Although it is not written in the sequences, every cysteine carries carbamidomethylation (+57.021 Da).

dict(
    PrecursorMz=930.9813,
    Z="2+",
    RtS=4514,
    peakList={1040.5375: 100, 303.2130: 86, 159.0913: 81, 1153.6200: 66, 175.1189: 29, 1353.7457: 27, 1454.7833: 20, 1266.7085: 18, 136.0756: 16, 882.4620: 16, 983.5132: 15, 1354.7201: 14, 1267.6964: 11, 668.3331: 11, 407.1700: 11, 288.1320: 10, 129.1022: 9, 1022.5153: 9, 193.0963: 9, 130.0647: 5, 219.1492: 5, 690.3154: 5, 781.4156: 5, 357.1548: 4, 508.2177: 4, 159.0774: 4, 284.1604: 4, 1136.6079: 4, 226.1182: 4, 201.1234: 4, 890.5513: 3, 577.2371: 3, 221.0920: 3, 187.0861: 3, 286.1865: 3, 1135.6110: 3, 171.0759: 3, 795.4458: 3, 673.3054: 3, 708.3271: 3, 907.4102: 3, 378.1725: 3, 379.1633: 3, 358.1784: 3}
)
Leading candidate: GYWTSLVGTTITYDKR
Probability correct: 0.99
Close rivals: none close
Modified residues: none
Precursor error: +3.4 ppm
Backbone bonds with an ion: 7 of 15
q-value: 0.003
Specificity: one end was not made by the enzyme
Residues whose order the peaks leave open: G1-Y2, V7-D14
Peak assignments:
136.0756: imm Y
159.0774: internal GT
159.0913: imm W
175.1189: y1
193.0963: a2
201.1234: internal SL
221.0920: b2
286.1865: y2-NH3
288.1320: internal WT
303.2130: y2
407.1700: b3
508.2177: b4
577.2371: b5-H2O
690.3154: b6-H2O
708.3271: b6
1135.6110: y10-H2O
1136.6079: y10-H2O iso1
1153.6200: y10
1266.7085: y11
1353.7457: y12
1454.7833: y13

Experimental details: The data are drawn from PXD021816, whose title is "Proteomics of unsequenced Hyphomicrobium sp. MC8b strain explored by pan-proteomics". The sample comes from Hyphomicrobium sp. MC8b. The sample: strain: MC8b; material: cells; medium: mineral minimal medium; time: exponential phase; genome: PRJEB40967. Cleaved with trypsin. Acquisition instrument: Q Exactive HF.